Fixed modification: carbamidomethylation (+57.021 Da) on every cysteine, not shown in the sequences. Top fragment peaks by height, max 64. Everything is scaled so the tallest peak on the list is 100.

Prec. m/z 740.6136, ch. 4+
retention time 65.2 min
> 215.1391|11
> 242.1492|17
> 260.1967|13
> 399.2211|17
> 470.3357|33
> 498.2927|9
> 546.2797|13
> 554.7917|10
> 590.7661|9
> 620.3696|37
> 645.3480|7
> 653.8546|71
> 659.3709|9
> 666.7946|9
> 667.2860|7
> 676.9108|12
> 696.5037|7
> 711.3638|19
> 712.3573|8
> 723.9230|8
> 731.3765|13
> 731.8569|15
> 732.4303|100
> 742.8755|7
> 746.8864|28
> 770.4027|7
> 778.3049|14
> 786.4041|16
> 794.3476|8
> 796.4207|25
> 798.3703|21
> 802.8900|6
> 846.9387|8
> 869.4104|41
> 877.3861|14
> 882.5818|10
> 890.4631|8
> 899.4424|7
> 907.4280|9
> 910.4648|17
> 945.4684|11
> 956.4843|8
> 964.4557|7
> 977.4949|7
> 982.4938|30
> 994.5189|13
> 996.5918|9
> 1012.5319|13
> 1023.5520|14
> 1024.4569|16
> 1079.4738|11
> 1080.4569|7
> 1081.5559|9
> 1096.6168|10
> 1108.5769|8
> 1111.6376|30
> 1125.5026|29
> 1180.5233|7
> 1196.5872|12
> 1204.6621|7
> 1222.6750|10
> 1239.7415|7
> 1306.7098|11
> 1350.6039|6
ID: IAQNDHDLGDTSTVADPSVINHLFSHR
ID confidence: high, 99%
Modifications: none
Calculated monoisotopic mass: 2958.4220 Da
Mass error: +1.1 ppm
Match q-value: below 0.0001
Taxon: Mus musculus
Fragment ions: 546.2797 (y4) | 590.7661 (b11^2) | 645.3480 (y11-NH3^2) | 653.8546 (y11^2) | 659.3709 (y5) | 711.3638 (y12^2) | 746.8864 (y13^2) | 794.3476 (b7) | 796.4207 (y6) | 846.9387 (y15^2) | 890.4631 (y16^2) | 907.4280 (b8) | 910.4648 (y7) | 964.4557 (b9) | 1023.5520 (y8) | 1079.4738 (b10) | 1180.5233 (b11) | 1306.7098 (y11) | 1350.6039 (b13-H2O)

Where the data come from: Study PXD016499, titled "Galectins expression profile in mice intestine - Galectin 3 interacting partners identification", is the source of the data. Biological source: Mus musculus. The sample: strain: C57BL/6; material: jejunum enterocytes. Enzyme used for proteolysis: trypsin. Precursor fragmentation: HCD.